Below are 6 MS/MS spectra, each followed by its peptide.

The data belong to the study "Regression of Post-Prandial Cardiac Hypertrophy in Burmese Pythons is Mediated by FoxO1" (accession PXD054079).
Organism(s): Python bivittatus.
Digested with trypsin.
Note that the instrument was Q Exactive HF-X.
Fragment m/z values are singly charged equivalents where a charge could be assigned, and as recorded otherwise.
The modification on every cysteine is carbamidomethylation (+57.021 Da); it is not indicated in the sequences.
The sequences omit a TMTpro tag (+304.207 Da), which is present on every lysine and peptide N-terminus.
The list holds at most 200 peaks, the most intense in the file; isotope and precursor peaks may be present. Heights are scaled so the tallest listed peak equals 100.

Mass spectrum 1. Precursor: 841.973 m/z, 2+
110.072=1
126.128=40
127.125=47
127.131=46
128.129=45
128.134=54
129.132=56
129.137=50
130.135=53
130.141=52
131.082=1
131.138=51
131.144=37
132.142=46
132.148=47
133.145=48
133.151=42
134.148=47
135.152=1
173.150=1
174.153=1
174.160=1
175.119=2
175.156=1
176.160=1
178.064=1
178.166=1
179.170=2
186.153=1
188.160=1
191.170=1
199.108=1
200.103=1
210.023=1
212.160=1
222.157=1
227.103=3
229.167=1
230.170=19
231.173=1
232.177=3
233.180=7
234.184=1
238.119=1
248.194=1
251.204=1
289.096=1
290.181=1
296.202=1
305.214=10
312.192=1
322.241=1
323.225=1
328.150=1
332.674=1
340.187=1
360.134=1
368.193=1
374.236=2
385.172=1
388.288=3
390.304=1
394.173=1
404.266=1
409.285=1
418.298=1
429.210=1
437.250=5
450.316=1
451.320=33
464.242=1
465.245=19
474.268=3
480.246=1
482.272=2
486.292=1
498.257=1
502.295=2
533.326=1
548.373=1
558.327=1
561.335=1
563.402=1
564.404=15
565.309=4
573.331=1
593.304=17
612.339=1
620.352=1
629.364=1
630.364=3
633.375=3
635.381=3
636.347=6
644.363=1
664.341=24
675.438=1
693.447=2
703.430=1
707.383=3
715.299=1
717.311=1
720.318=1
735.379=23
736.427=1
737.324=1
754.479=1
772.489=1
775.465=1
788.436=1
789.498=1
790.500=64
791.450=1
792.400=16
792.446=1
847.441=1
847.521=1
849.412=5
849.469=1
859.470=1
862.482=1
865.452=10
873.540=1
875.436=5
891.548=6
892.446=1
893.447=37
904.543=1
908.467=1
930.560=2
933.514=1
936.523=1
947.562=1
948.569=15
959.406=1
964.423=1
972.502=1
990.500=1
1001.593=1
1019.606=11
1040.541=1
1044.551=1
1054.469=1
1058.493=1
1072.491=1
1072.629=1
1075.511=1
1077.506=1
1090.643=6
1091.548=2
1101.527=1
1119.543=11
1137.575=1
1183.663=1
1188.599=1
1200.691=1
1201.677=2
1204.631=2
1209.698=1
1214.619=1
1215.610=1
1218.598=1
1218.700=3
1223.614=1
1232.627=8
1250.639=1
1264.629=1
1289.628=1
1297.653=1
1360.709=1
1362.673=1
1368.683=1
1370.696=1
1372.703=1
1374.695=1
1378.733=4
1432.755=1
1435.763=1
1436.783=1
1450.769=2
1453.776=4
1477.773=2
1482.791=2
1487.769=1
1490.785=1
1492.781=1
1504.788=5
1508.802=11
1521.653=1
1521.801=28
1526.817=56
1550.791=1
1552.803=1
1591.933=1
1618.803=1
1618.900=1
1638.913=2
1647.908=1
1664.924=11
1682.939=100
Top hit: CQAAGTPEIK [0.99]
Assigned peaks: 126.128 reporter ion, 127.125 reporter ion, 127.131 reporter ion, 128.129 reporter ion, 128.134 reporter ion, 129.132 reporter ion, 129.137 reporter ion, 130.135 reporter ion, 130.141 reporter ion, 131.138 reporter ion, 131.144 reporter ion, 132.142 reporter ion, 132.148 reporter ion, 133.145 reporter ion, 133.151 reporter ion, 134.148 reporter ion, 135.152 reporter ion, 199.108 internal-TP, 200.103 internal-QA, 227.103 internal-PE, 305.214 cleaved tag, 328.150 internal-TPE, 340.187 internal-PEI, 385.172 internal-GTPE, 437.250 a1, 451.320 y1, 465.245 b1, 564.404 y2, 565.309 a2, 593.304 b2, 636.347 a3, 664.341 b3, 675.438 y3-H2O, 693.447 y3, 707.383 a4, 735.379 b4, 772.489 y4-H2O, 790.500 y4, 792.400 b5, 865.452 a6, 873.540 y5-H2O, 875.436 b6-H2O, 891.548 y5, 893.447 b6, 930.560 y6-H2O, 948.569 y6, 990.500 b7, 1001.593 y7-H2O, 1019.606 y7, 1072.629 y8-H2O, 1090.643 y8, 1091.548 a8, 1101.527 b8-H2O, 1119.543 b8, 1200.691 y9-H2O, 1201.677 y9-NH3, 1204.631 a9, 1214.619 b9-H2O, 1218.700 y9, 1232.627 b9, 1682.939 precursor

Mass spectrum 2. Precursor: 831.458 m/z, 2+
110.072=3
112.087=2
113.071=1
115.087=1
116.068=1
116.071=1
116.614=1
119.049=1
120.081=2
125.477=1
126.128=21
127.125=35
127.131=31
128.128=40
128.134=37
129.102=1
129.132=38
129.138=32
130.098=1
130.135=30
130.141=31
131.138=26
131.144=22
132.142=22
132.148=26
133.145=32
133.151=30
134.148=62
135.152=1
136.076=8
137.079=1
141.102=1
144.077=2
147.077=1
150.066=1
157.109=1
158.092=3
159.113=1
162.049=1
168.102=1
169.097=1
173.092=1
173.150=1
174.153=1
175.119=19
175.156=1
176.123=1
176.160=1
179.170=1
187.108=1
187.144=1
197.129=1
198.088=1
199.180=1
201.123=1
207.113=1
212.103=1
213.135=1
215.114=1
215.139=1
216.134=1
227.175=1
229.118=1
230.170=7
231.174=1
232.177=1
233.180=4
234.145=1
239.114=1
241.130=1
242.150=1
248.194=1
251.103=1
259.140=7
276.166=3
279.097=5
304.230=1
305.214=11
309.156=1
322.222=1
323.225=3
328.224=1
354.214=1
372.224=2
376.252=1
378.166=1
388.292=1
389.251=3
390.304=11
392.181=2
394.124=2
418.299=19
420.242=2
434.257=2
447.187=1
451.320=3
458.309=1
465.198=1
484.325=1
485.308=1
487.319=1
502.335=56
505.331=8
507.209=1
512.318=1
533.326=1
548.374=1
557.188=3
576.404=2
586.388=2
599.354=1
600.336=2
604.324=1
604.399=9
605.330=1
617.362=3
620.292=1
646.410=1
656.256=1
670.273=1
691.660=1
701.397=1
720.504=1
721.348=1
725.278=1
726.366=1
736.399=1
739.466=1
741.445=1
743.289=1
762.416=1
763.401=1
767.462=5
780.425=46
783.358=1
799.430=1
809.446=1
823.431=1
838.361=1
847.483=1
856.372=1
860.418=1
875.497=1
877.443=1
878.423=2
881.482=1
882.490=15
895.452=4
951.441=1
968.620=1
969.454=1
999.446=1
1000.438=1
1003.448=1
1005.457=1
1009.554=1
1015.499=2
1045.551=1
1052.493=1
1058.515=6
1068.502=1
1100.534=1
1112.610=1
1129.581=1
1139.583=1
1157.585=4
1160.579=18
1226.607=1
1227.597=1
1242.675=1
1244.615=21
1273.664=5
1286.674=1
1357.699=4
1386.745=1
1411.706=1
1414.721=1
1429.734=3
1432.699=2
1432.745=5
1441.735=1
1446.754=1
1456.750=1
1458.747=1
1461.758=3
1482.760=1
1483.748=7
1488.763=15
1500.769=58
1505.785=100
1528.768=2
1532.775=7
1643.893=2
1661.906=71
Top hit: ISVYDYDLLTR [0.99]
Assigned peaks: 112.087 immonium R-NH3, 126.128 reporter ion, 127.125 reporter ion, 127.131 reporter ion, 128.128 reporter ion, 128.134 reporter ion, 129.132 reporter ion, 129.138 reporter ion, 130.135 reporter ion, 130.141 reporter ion, 131.138 reporter ion, 131.144 reporter ion, 132.142 reporter ion, 132.148 reporter ion, 133.145 reporter ion, 133.151 reporter ion, 134.148 reporter ion, 135.152 reporter ion, 136.076 immonium Y, 137.079 immonium Y iso1, 157.109 y1-H2O, 158.092 y1-NH3, 159.113 internal-SV-CO, 169.097 internal-SV-H2O, 175.119 y1, 176.123 y1 iso1, 187.108 internal-SV, 187.144 internal-LT-CO, 197.129 internal-LT-H2O, 199.180 internal-LL-CO, 201.123 internal-DL-CO, 215.139 internal-LT, 227.175 internal-LL, 229.118 internal-DL, 251.103 internal-YD-CO, 259.140 y2-NH3, 276.166 y2, 279.097 internal-YD, 305.214 cleaved tag, 328.224 internal-LLT, 372.224 y3-NH3, 378.166 internal-VYD, 389.251 y3, 390.304 a1, 392.181 internal-YDL, 394.124 internal-DYD, 418.299 b1, 465.198 internal-SVYD, 484.325 y4-H2O, 485.308 y4-NH3, 487.319 b2-H2O, 502.335 y4, 505.331 b2, 507.209 internal-DYDL, 557.188 internal-YDYD, 576.404 a3, 586.388 b3-H2O, 599.354 y5-H2O, 600.336 y5-NH3, 604.399 b3, 617.362 y5, 739.466 a4, 762.416 y6-H2O, 763.401 y6-NH3, 767.462 b4, 780.425 y6, 877.443 y7-H2O, 878.423 y7-NH3, 882.490 b5, 895.452 y7, 1045.551 b6, 1058.515 y8, 1139.583 y9-H2O, 1157.585 y9, 1160.579 b7, 1226.607 y10-H2O, 1244.615 y10, 1273.664 b8, 1386.745 b9, 1661.906 precursor

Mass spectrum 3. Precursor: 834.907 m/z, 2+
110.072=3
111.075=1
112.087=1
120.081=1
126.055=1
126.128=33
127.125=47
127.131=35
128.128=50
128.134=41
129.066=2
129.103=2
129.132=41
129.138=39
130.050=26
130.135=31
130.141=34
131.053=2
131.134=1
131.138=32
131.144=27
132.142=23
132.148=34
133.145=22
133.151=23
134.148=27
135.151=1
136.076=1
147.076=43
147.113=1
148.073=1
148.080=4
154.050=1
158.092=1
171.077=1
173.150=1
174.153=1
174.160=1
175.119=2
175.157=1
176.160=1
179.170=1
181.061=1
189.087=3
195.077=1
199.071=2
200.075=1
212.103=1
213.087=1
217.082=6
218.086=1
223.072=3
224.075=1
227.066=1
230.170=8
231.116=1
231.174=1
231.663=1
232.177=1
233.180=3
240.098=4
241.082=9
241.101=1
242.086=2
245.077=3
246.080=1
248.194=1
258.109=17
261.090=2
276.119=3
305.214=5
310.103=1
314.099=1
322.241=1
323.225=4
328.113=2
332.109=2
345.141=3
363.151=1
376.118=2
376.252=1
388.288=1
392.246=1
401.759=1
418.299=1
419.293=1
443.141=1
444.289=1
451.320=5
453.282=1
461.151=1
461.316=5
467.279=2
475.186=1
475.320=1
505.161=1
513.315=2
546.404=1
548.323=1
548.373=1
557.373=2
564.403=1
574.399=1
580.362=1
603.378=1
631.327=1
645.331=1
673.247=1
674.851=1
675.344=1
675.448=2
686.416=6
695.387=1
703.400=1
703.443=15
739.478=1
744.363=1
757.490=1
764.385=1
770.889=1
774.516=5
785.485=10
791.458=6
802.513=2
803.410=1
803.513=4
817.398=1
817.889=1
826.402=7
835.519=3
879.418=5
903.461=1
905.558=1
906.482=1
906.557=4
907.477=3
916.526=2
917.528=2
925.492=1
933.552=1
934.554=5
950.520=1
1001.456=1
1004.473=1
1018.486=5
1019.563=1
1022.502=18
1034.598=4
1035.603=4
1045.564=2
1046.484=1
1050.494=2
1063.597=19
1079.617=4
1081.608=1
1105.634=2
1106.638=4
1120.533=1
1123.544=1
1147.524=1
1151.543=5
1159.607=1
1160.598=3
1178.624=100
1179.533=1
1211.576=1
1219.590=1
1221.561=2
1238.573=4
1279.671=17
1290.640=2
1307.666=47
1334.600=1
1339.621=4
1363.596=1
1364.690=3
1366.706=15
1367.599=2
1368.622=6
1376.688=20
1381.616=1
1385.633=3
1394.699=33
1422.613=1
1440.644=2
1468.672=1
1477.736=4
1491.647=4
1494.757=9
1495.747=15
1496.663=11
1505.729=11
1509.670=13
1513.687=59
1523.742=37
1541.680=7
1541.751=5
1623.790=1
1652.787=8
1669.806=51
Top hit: RIEVMEDESEQ [0.99]
Assigned peaks: 112.087 immonium R-NH3, 126.128 reporter ion, 127.125 reporter ion, 127.131 reporter ion, 128.128 reporter ion, 128.134 reporter ion, 129.066 y1-H2O, 129.132 reporter ion, 129.138 reporter ion, 130.135 reporter ion, 130.141 reporter ion, 131.134 reporter ion, 131.138 reporter ion, 131.144 reporter ion, 132.142 reporter ion, 132.148 reporter ion, 133.145 reporter ion, 133.151 reporter ion, 134.148 reporter ion, 135.151 reporter ion, 147.076 y1, 148.080 y1 iso1, 258.109 y2-H2O, 276.119 y2, 305.214 cleaved tag, 345.141 y3-H2O, 363.151 y3, 461.316 b1, 467.279 b5 2+, 546.404 a2, 557.373 b2-NH3, 574.399 b2, 675.448 a3, 686.416 b3-NH3, 703.443 b3, 774.516 a4, 785.485 b4-NH3, 802.513 b4, 826.402 precursor-NH3 2+, 905.558 a5, 916.526 b5-NH3, 917.528 b5-NH3 iso1, 933.552 b5, 1045.564 b6-NH3, 1159.607 b7-H2O, 1160.598 b7-NH3

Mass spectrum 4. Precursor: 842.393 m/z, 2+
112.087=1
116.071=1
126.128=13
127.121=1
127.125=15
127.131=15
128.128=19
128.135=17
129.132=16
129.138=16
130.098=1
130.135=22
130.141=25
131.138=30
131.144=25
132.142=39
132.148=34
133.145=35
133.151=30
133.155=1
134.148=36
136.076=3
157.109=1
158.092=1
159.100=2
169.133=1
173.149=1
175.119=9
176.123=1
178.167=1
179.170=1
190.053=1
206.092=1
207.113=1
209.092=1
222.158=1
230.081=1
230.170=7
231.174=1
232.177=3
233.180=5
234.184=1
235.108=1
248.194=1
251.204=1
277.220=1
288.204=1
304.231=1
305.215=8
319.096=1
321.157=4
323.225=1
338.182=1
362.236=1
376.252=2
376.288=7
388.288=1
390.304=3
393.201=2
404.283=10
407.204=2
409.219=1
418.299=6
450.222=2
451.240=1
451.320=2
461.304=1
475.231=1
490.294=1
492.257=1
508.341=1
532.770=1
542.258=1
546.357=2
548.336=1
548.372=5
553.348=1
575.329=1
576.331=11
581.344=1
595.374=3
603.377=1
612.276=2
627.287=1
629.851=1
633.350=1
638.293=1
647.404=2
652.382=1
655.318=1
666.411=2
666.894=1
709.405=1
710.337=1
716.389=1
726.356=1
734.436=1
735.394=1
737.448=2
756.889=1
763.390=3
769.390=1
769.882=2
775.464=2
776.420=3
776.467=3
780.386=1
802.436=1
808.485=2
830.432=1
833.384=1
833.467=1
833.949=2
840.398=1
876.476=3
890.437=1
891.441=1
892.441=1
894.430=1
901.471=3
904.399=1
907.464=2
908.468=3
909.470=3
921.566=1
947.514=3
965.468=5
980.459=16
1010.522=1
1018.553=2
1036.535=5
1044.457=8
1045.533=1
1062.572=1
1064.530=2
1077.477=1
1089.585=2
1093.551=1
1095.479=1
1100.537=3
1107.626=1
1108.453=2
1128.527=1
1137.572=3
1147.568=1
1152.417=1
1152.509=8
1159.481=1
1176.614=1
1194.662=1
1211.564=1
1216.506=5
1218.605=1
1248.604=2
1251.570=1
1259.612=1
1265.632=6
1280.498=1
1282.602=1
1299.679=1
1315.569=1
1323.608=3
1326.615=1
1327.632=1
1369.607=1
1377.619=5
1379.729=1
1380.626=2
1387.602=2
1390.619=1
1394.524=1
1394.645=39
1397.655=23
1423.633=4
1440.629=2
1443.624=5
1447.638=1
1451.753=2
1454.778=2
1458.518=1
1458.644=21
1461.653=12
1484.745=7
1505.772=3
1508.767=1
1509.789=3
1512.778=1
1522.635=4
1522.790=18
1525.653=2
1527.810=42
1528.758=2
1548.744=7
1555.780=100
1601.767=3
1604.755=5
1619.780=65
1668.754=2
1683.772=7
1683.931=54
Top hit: VGDGM[+15.9949]NAYM[+15.9949]AYR [0.90]
Assigned peaks: 112.087 immonium R-NH3, 126.128 reporter ion, 127.121 reporter ion, 127.125 reporter ion, 127.131 reporter ion, 128.128 reporter ion, 128.135 reporter ion, 129.132 reporter ion, 129.138 reporter ion, 130.135 reporter ion, 130.141 reporter ion, 131.138 reporter ion, 131.144 reporter ion, 132.142 reporter ion, 132.148 reporter ion, 133.145 reporter ion, 133.151 reporter ion, 133.155 reporter ion, 134.148 reporter ion, 136.076 immonium Y, 157.109 y1-H2O, 158.092 y1-NH3, 175.119 y1, 176.123 y1 iso1, 305.215 cleaved tag, 321.157 y2-NH3, 338.182 y2, 376.288 a1, 404.283 b1, 409.219 y3, 461.304 b2, 492.257 y4-CH4SO, 548.336 a3, 576.331 b3, 633.350 b4, 655.318 y5-CH4SO, 716.389 b5-CH4SO, 726.356 y6-CH4SO, 780.386 b5, 830.432 b6-CH4SO, 833.384 precursor-H2O 2+, 840.398 y7-CH4SO, 894.430 b6, 901.471 b7-CH4SO, 904.399 y7, 965.468 b7, 1044.457 y9-CH4SO, 1064.530 b8-CH4SO, 1100.537 a8, 1108.453 y9, 1128.527 b8, 1159.481 y10-CH4SO, 1211.564 b9-CH4SO, 1216.506 y11-CH4SO, 1280.498 y11, 1282.602 b10-CH4SO, 1683.772 precursor

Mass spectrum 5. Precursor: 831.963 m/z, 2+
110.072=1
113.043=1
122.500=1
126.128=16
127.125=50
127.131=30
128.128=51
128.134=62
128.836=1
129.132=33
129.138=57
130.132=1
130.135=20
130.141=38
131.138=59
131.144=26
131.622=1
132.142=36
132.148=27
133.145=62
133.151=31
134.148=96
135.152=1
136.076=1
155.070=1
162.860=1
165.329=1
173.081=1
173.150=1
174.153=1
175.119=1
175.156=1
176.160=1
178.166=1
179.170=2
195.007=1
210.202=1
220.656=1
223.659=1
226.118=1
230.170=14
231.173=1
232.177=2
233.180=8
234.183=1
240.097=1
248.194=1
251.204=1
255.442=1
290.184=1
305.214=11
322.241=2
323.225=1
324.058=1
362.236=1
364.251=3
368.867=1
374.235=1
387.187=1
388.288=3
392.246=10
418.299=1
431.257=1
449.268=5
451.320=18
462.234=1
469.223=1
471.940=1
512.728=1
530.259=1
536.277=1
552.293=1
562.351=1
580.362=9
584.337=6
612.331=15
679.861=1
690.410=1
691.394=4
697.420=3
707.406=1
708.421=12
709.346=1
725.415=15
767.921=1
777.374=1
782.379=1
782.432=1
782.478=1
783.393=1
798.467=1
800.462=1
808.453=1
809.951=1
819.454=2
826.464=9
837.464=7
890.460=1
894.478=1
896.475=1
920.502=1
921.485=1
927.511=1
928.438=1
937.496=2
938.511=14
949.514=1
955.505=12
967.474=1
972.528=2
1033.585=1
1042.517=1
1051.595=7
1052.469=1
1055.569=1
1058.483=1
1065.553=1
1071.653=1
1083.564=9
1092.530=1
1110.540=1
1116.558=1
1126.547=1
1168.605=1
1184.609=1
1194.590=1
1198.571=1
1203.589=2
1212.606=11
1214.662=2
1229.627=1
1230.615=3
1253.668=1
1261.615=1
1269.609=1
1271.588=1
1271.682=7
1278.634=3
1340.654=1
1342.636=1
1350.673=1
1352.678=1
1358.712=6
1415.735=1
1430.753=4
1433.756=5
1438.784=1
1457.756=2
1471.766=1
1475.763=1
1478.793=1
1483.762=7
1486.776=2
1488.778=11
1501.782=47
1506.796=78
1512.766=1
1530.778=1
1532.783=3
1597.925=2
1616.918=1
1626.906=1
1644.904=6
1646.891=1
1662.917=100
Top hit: SGYLTEQEK [0.99]
Assigned peaks: 126.128 reporter ion, 127.125 reporter ion, 127.131 reporter ion, 128.128 reporter ion, 128.134 reporter ion, 129.132 reporter ion, 129.138 reporter ion, 130.132 reporter ion, 130.135 reporter ion, 130.141 reporter ion, 131.138 reporter ion, 131.144 reporter ion, 132.142 reporter ion, 132.148 reporter ion, 133.145 reporter ion, 133.151 reporter ion, 134.148 reporter ion, 135.152 reporter ion, 136.076 immonium Y, 305.214 cleaved tag, 364.251 a1, 392.246 b1, 431.257 b2-H2O, 449.268 b2, 451.320 y1, 562.351 y2-H2O, 580.362 y2, 584.337 a3, 612.331 b3, 690.410 y3-H2O, 691.394 y3-NH3, 697.420 a4, 707.406 b4-H2O, 708.421 y3, 725.415 b4, 798.467 a5, 808.453 b5-H2O, 819.454 y4-H2O, 826.464 b5, 837.464 y4, 920.502 y5-H2O, 921.485 y5-NH3, 927.511 a6, 937.496 b6-H2O, 938.511 y5, 955.505 b6, 1033.585 y6-H2O, 1051.595 y6, 1055.569 a7, 1065.553 b7-H2O, 1083.564 b7, 1184.609 a8, 1194.590 b8-H2O, 1212.606 b8, 1214.662 y7, 1253.668 y8-H2O, 1271.682 y8, 1662.917 precursor

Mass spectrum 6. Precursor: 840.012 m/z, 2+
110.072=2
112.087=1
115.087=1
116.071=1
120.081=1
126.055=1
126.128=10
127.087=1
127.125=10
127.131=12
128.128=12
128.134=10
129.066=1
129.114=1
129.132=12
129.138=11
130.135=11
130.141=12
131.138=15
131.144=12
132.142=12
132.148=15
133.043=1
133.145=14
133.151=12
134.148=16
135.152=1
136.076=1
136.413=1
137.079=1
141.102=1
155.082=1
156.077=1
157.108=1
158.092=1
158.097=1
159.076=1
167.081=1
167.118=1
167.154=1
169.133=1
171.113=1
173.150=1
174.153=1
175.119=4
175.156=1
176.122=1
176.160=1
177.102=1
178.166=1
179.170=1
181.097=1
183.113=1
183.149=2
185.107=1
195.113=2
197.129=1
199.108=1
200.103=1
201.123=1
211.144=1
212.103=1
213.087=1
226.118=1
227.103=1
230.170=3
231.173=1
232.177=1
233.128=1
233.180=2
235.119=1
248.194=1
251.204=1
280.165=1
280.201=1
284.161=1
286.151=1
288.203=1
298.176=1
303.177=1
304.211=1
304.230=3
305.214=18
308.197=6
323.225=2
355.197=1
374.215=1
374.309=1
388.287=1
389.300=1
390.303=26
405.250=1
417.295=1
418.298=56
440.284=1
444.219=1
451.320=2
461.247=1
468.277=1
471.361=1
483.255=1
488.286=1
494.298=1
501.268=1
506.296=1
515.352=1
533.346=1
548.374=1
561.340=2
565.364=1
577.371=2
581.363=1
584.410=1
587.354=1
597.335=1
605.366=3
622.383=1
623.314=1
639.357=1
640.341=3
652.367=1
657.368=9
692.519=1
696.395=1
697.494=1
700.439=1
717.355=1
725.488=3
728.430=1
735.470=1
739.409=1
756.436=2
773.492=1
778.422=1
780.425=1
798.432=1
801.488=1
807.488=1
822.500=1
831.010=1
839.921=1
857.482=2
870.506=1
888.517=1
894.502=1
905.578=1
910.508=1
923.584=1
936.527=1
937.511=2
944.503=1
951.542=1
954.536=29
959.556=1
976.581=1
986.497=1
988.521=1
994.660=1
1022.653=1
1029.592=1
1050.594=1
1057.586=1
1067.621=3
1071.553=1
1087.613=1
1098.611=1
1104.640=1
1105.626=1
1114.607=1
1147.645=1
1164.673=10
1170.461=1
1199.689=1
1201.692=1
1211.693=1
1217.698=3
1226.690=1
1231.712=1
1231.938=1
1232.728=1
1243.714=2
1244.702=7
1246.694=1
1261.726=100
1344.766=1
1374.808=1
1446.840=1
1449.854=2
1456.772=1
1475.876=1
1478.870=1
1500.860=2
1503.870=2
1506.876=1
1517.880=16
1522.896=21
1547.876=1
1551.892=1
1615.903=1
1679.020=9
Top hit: LPPIPTVPVSAQR [0.99]
Assigned peaks: 112.087 immonium R-NH3, 126.128 reporter ion, 127.125 reporter ion, 127.131 reporter ion, 128.128 reporter ion, 128.134 reporter ion, 129.114 immonium R, 129.132 reporter ion, 129.138 reporter ion, 130.135 reporter ion, 130.141 reporter ion, 131.138 reporter ion, 131.144 reporter ion, 132.142 reporter ion, 132.148 reporter ion, 133.145 reporter ion, 133.151 reporter ion, 134.148 reporter ion, 135.152 reporter ion, 157.108 y1-H2O, 158.092 y1-NH3, 159.076 internal-SA, 167.118 internal-PP-CO, 169.133 internal-VP-CO, 171.113 internal-PT-CO, 175.119 y1, 176.122 y1 iso1, 181.097 internal-PT-H2O, 183.113 internal-TV-H2O, 183.149 internal-PI-CO, 195.113 internal-PP, 197.129 internal-VP, 199.108 internal-PT, 200.103 internal-AQ, 201.123 internal-TV, 211.144 internal-PI, 280.165 internal-PTV-H2O, 284.161 internal-PVS, 286.151 y2-NH3, 298.176 internal-PTV, 303.177 y2, 305.214 cleaved tag, 308.197 internal-PPI, 355.197 internal-PVSA, 374.215 y3, 390.303 a1, 405.250 internal-PPIP, 418.298 b1, 444.219 y4-NH3, 461.247 y4, 483.255 internal-PVSAQ, 494.298 internal-PTVPV, 506.296 internal-PPIPT, 515.352 b2, 584.410 a3, 605.366 internal-PPIPTV, 639.357 y6-H2O, 640.341 y6-NH3, 657.368 y6, 697.494 a4, 725.488 b4, 739.409 y7-NH3, 756.436 y7, 831.010 precursor-H2O 2+, 857.482 y8, 905.578 b6-H2O, 923.584 b6, 936.527 y9-H2O, 937.511 y9-NH3, 954.536 y9, 994.660 a7, 1022.653 b7, 1050.594 y10-NH3, 1067.621 y10, 1147.645 y11-NH3, 1164.673 y11, 1243.714 y12-H2O, 1244.702 y12-NH3, 1261.726 y12, 1679.020 precursor